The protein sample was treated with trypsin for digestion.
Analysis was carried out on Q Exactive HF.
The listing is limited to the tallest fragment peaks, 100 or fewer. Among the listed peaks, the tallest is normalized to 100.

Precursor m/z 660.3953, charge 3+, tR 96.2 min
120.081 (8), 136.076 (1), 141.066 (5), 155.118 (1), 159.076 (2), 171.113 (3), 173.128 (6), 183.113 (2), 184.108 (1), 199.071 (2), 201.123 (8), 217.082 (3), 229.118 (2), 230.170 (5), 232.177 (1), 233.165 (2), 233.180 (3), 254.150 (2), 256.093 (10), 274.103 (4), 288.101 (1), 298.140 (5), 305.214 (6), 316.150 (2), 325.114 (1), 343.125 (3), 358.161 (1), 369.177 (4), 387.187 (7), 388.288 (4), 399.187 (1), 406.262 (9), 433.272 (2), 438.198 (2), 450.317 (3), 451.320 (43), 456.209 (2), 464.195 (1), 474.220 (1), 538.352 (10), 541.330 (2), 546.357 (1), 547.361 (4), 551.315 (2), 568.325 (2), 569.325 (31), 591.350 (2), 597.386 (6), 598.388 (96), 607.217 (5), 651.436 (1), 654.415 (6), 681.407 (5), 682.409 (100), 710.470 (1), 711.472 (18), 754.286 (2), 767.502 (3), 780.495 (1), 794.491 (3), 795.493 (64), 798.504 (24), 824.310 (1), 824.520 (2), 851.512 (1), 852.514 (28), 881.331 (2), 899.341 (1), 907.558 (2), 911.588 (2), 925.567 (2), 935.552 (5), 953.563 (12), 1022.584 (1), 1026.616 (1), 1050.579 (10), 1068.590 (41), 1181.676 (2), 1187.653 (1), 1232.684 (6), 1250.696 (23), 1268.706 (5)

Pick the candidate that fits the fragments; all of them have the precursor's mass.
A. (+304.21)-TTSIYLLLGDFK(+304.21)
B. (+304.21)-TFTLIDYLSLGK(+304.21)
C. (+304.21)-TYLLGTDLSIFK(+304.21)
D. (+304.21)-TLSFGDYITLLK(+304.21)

C. The number of matched b and y ions is 3 for A, 2 for B, 15 for C and 2 for D.

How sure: very high
Peak labels: 451.320 y1 | 598.388 y2 | 711.472 y3 | 798.504 y4 | 911.588 y5 | 1026.616 y6 | 406.262 b1 | 569.325 b2 | 682.409 b3 | 795.493 b4 | 852.514 b5 | 953.563 b6 | 1068.590 b7 | 1181.676 b8 | 1268.706 b9 | 780.495 y4-H2O | 551.315 b2-H2O | 935.552 b6-H2O | 1050.579 b7-H2O | 1250.696 b9-H2O | 541.330 a2 | 654.415 a3 | 767.502 a4 | 824.520 a5 | 925.567 a6 | 141.066 internal-GT-H2O | 159.076 internal-GT | 171.113 internal-LG | 173.128 internal-LS-CO | 183.113 internal-LS-H2O | 199.071 internal-TD-H2O | 201.123 internal-LS | 217.082 internal-TD | 229.118 internal-DL | 256.093 internal-GTD-H2O | 274.103 internal-GTD | 298.140 internal-DLS-H2O | 316.150 internal-DLS | 387.187 internal-LGTD | 120.081 Imm-F | 136.076 Imm-Y | 305.214 whole tag